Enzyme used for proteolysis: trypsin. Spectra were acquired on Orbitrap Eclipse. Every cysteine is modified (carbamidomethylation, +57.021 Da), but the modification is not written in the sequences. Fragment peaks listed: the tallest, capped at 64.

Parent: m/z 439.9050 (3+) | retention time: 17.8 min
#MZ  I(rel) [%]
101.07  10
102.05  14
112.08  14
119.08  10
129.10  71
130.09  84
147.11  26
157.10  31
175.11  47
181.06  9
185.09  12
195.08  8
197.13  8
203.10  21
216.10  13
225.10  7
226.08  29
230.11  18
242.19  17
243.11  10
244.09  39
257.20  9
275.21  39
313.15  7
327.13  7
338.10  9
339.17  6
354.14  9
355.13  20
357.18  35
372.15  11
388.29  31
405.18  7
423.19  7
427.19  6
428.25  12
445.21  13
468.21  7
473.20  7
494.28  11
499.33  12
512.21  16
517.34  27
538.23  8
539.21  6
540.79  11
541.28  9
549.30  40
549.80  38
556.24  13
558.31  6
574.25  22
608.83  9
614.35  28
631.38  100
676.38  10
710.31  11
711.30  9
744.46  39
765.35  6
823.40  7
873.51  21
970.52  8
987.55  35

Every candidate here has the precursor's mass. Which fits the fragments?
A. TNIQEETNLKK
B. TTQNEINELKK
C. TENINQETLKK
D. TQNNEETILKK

Option: B; peptide: TTQNEINELKK. The number of matched b and y ions is 5 for A, 14 for B, 4 for C and 5 for D.

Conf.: 0.99
Ion assignments: y1 (147.11); y2 (275.21); y3 (388.29); y4 (517.34); y5 (631.38); y6 (744.46); y7 (873.51); y8 (987.55); y8 2+ (494.28); y9 2+ (558.31); y10 2+ (608.83); b2 (203.10); b4 (445.21); b5 (574.25); y1-H2O (129.10); y1-NH3 (130.09); y2-H2O (257.20); y4-H2O (499.33); y5-NH3 (614.35); y7-H2O 2+ (428.25); y8-NH3 (970.52); y9-H2O 2+ (549.30); y9-NH3 2+ (549.80); b2-H2O (185.09); b3-H2O (313.15); b4-H2O (427.19); b5-H2O (556.24); a2 (175.11); int(NE-CO) (216.10); int(NE-H2O) (226.08); int(TQ) (230.11); int(LK) (242.19); int(QN) (243.11); int(NE) (244.09); int(NEI-H2O) (339.17); int(QNE-H2O) (354.14); int(NEI) (357.18); int(QNE) (372.15); int(TQNE) (473.20); Imm-Q (101.07); Imm-E (102.05)